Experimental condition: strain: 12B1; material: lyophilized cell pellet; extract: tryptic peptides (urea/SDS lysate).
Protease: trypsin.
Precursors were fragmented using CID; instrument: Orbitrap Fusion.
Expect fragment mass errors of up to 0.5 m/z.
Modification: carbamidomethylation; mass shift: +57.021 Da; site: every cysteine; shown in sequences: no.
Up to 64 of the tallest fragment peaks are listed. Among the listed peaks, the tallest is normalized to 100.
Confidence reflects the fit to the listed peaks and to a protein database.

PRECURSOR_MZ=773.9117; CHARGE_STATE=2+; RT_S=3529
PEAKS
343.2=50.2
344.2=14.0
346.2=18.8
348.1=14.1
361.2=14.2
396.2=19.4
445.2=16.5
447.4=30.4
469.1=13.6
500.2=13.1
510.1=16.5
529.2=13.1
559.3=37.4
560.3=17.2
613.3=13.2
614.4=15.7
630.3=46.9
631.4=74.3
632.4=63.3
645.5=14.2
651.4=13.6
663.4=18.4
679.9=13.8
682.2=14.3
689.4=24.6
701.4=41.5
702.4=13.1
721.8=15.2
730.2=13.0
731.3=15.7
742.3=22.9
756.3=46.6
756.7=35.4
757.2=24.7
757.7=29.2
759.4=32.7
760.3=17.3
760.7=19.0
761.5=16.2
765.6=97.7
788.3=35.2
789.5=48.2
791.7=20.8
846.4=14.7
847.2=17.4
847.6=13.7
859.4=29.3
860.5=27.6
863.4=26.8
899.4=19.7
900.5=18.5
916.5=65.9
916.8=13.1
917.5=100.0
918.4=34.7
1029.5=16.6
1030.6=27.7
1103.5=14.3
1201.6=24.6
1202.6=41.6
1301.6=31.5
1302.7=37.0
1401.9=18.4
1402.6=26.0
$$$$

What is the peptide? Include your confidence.
M[+15.9949]VVTAIGASAANQAVK (confidence 99%)

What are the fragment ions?
m/z 445.2: y4
m/z 559.3: y5
m/z 630.3: y6
m/z 701.4: y7
m/z 788.3: y8
m/z 859.4: y9
m/z 916.5: y10
m/z 1029.5: y11
m/z 1201.6: y13
m/z 346.2: b3
m/z 447.4: b4
m/z 631.4: b6
m/z 759.4: b8
m/z 846.4: b9
m/z 917.5: b10
m/z 1301.6: b14
m/z 500.2: b5-H2O
m/z 613.3: b6-H2O or y6-NH3
m/z 899.4: b10-H2O or y10-NH3
m/z 560.3: y5 isotope
m/z 702.4: y7 isotope
m/z 760.3: b8 isotope
m/z 918.4: b10 isotope

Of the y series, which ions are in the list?
y4, y5, y6, y7, y8, y9, y10, y11 and y13.